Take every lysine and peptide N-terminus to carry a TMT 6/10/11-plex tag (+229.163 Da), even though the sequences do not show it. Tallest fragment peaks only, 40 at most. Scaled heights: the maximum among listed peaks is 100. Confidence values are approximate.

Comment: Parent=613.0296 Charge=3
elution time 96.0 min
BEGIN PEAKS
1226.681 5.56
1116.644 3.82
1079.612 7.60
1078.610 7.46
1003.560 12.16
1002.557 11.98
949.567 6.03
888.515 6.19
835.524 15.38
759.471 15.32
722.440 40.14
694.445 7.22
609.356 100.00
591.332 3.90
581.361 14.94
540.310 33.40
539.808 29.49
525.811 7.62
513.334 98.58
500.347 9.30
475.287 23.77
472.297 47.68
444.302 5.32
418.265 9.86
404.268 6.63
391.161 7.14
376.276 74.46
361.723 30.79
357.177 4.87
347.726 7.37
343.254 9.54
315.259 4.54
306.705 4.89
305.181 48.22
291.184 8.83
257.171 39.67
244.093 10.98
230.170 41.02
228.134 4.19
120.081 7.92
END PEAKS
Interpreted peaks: 376.276 y1 | 513.334 y2 | 257.171 y2^2 | 306.705 y3^2 | 759.471 y4 | 888.515 y5 | 1002.557 y6 | 343.254 b1 | 472.297 b2 | 609.356 b3 | 305.181 b3^2 | 722.440 b4 | 361.723 b4^2 | 835.524 b5 | 418.265 b5^2 | 949.567 b6 | 475.287 b6^2 | 1078.610 b7 | 539.808 b7^2 | 315.259 a1 | 444.302 a2 | 581.361 a3 | 694.445 a4 | 228.134 internal IN | 244.093 internal NE | 357.177 internal INE | 391.161 internal NEF | 120.081 F immonium | 230.170 cleaved tag | 540.310 b7^2 isotope | 1003.560 y6 isotope | 1079.612 b7 isotope
Peptide candidates:
1. LEHLINEFVHK (99%)
Mods: only the fixed ones | Chemical formula: C80[13C]8H139N19[15N]2O21 | Theoretical neutral mass: 1836.0663 Da | Explained intensity: 94% | Bonds covered: 10 of 10 | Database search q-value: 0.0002 | Protein: Dynein heavy chain, cytoplasmic (Dhc64C, P37276) | Position in protein: 1797-1807 | Taxon: Drosophila melanogaster | Order taken from the database: none

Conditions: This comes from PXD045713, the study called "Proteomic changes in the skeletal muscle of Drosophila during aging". In terms of species, the sample is from Drosophila melanogaster. Proteins were subjected to digestion with trypsin. Spectra were recorded on Orbitrap Fusion using HCD fragmentation.